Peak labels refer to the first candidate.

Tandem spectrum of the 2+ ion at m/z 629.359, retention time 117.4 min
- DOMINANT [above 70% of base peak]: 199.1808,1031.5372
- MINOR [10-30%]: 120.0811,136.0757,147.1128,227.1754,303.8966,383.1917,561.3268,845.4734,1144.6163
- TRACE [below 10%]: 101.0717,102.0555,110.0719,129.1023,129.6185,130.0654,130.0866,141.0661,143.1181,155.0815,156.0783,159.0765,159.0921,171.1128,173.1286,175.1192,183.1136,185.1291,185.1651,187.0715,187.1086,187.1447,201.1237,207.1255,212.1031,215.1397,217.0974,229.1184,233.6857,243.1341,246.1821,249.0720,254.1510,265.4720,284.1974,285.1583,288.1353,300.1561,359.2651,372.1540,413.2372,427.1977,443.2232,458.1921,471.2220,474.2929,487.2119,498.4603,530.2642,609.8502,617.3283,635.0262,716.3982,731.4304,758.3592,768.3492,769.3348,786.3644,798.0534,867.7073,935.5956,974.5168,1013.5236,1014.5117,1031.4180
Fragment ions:
147.1128  y1 +K
246.1821  y2 +V
359.2651  y3 +L
474.2929  y4 +D
561.3268  y5 +S
731.4304  y7 +GI
845.4734  y8 +N
974.5168  y9 +Q(+0.98)
1031.5372  y10 +G
1144.6163  y11 +L
227.1754  b2 +IL
284.1974  b3 +G
413.2372  b4 +Q(+0.98)
129.1023  y1-H2O
130.0866  y1-NH3
1013.5236  y10-H2O
1014.5117  y10-NH3
199.1808  a2
143.1181  int. LG-CO
159.0765  int. GQ(+0.98)-CO
171.1128  int. LG
173.1286  int. IS-CO
183.1136  int. IS-H2O
187.0715  int. GQ(+0.98)
201.1237  int. IS
229.1184  int. DL
285.1583  int. NGI
300.1561  int. LGQ(+0.98)
Hits:
1. ILGQ(+0.98)NGISDLVK	0.99
Formula: C55H96N14O19
Monoisotopic mass: 1256.6976 Da
Intensity explained: 67%
Organism: Homo sapiens
Residues whose order the peaks leave open: G6-I7

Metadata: Source organism: Homo sapiens. Conditions of this sample: material: stimulated saliva; extract: LysC and trypsin digest; method: nano-LC C18 reversed phase, Q Exactive HF, top12 DDA HCD. The fragmentation method was HCD.